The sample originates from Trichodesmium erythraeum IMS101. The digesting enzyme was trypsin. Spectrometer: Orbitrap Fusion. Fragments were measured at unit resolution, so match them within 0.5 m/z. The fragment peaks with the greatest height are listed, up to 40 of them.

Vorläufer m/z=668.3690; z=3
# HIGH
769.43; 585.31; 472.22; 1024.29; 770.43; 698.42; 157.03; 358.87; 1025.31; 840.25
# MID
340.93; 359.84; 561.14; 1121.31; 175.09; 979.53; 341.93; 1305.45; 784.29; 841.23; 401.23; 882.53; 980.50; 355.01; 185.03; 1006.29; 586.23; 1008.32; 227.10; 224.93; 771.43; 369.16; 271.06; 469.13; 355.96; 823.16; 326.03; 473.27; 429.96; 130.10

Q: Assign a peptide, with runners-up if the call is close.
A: AITENHQDDPIAILAILR, 99%

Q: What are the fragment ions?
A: 175.09 [y1], 401.23 [y3], 472.22 [y4], 585.31 [y5], 698.42 [y6], 769.43 [y7], 882.53 [y8], 979.53 [y9], 185.03 [b2], 1024.29 [b9], 1121.31 [b10], 561.14 [b10++], 1305.45 [b12], 271.06 [y2-NH3], 1006.29 [b9-H2O], 157.03 [a2 or y1-H2O], 473.27 [y4 isotope], 586.23 [y5 isotope], 770.43 [y7 isotope], 1025.31 [b9 isotope]